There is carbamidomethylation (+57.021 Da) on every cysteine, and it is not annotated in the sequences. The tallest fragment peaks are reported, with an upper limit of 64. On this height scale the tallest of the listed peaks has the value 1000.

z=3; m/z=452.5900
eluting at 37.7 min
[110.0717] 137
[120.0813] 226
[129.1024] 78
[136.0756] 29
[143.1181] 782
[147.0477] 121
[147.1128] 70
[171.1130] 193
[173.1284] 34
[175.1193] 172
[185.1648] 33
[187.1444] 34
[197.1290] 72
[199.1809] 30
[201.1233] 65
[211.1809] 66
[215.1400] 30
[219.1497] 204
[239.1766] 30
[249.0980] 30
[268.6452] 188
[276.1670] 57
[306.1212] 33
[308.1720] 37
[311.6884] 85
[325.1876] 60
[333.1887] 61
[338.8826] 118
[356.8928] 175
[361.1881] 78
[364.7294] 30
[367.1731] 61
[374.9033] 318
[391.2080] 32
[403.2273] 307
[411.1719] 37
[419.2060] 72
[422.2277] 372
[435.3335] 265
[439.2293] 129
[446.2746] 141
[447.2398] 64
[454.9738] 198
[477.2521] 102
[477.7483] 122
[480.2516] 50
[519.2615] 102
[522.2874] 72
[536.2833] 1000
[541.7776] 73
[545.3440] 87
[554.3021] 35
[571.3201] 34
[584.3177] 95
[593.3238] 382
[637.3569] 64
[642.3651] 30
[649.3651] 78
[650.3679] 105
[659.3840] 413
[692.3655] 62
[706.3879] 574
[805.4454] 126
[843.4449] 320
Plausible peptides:
1. GLLTQHGIPYTR, probability 90%
Molecular formula: C61H98N18O17; Monoisotopic mass: 1354.7357 Da; Error: +9.2 ppm; Bond coverage: 8 of 11; Source protein: N-acetylglucosamine-1-phosphotransferase subunit gamma (GNPTG, Q9UJJ9); Position in protein: 261-272; Precursor neutral mass: 1354.748 Da
Assignments: 110.0717 imm H, 136.0756 imm Y, 143.1181 a2, 171.1130 b2, 175.1193 y1, 187.1444 LT-CO internal, 197.1290 LT-H2O internal, 215.1400 LT internal, 268.6452 y4++, 276.1670 y2, 308.1720 HGI internal, 325.1876 y5++, 367.1731 TQH internal, 422.2277 y7++, 439.2293 y3, 477.2521 y8-H2O++, 477.7483 y8-NH3++, 519.2615 y4-NH3, 536.2833 y4, 584.3177 y10-H2O++, 593.3238 y10++, 649.3651 y5, 650.3679 b6, 706.3879 y6, 843.4449 y7

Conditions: Sample species: Homo sapiens. Proteins were digested with trypsin. These are HCD spectra.